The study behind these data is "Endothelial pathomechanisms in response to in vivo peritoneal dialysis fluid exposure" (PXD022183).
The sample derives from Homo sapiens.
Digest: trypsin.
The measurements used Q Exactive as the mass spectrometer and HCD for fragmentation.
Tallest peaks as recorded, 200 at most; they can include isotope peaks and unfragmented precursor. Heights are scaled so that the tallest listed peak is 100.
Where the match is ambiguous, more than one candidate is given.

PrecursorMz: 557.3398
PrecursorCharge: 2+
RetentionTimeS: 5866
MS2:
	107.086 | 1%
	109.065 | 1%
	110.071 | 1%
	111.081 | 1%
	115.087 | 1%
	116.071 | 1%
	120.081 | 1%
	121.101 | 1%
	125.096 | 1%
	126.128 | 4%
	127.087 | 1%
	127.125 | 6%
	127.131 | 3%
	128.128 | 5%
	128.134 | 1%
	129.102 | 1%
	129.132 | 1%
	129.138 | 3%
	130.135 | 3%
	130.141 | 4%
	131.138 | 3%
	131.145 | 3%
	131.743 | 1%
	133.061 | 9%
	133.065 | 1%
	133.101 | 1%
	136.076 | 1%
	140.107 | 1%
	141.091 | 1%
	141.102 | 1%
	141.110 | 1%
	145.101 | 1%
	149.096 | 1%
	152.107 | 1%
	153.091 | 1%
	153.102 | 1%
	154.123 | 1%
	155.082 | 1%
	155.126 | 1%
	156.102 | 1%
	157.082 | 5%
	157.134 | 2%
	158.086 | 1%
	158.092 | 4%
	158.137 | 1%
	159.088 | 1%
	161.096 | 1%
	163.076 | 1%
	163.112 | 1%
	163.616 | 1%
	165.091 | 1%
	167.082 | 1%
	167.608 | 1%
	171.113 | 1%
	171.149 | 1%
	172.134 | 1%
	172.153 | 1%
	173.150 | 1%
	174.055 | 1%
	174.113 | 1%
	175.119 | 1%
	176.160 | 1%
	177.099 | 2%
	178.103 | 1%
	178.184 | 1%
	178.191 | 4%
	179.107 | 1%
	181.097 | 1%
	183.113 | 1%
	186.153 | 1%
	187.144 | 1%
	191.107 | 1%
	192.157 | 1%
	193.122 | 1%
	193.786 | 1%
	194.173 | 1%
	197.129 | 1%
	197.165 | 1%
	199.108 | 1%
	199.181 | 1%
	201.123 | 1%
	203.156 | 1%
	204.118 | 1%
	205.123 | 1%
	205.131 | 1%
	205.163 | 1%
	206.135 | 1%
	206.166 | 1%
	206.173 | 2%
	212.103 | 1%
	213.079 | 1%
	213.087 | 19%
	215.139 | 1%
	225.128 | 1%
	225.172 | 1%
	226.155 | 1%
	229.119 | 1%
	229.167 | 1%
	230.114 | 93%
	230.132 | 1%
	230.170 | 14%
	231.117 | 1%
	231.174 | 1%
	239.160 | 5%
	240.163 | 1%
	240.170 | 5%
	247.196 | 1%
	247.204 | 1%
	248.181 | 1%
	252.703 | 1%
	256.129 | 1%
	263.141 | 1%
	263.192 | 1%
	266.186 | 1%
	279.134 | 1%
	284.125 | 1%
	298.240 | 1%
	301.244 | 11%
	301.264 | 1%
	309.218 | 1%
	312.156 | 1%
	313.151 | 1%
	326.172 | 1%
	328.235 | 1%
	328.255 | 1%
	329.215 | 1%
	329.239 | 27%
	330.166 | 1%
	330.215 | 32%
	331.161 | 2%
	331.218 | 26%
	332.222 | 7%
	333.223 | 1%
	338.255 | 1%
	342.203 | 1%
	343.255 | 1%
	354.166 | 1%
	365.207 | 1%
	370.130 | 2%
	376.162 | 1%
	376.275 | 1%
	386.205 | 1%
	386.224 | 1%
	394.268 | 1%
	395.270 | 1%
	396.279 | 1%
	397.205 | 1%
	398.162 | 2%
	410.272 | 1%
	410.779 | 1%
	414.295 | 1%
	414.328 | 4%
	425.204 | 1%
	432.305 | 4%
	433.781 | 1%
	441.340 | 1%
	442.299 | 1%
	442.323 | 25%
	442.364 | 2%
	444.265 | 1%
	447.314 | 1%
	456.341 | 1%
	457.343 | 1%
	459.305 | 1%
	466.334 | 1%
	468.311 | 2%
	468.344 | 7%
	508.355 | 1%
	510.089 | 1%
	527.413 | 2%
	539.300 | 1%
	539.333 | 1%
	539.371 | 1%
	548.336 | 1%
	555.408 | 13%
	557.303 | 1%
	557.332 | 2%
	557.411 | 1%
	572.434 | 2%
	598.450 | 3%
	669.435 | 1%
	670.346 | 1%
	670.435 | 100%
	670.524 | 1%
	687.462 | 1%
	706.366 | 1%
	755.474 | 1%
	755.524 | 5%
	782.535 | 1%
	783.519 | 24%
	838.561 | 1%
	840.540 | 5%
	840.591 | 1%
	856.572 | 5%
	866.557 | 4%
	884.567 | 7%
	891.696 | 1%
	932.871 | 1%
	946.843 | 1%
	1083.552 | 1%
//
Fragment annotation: 133.061: y1; 230.114: y2; 331.161: y3; 329.239: b1; 442.323: b2; 555.408: b3; 670.435: b4; 783.519: b5; 884.567: b6; 212.103: y2-H2O; 213.087: y2-NH3; 313.151: y3-H2O; 866.557: b6-H2O; 301.244: a1; 414.328: a2; 527.413: a3; 755.524: a5; 856.572: a6; 548.336: precursor-H2O(2+); 171.113: TP-CO internal; 181.097: TP-H2O internal; 187.144: LT-CO internal; 197.129: LT-H2O internal; 199.108: TP internal; 201.123: LD-CO internal; 215.139: LT internal; 229.119: LD internal; 312.156: DLT-H2O internal; 330.166: DLT internal; 342.203: ILD internal; 230.170: tag ion; 126.128: reporter ion; 127.125: reporter ion; 127.131: reporter ion; 128.128: reporter ion; 128.134: reporter ion; 129.132: reporter ion; 129.138: reporter ion; 130.135: reporter ion; 130.141: reporter ion; 131.138: reporter ion; 131.145: reporter ion; 231.117: y2 iso1; 231.174: tag ion iso1
Interpretation: (+229.16)-VILDLTPN
Estimated probability: 99%
Competing matches: -
Precursor error: +0.6 ppm; Cleavages seen: 7 of 7; Taxon: Homo sapiens; Observed mass: 1112.665 Da; Cleavage: one end was not made by the enzyme; Residues whose order the peaks leave open: none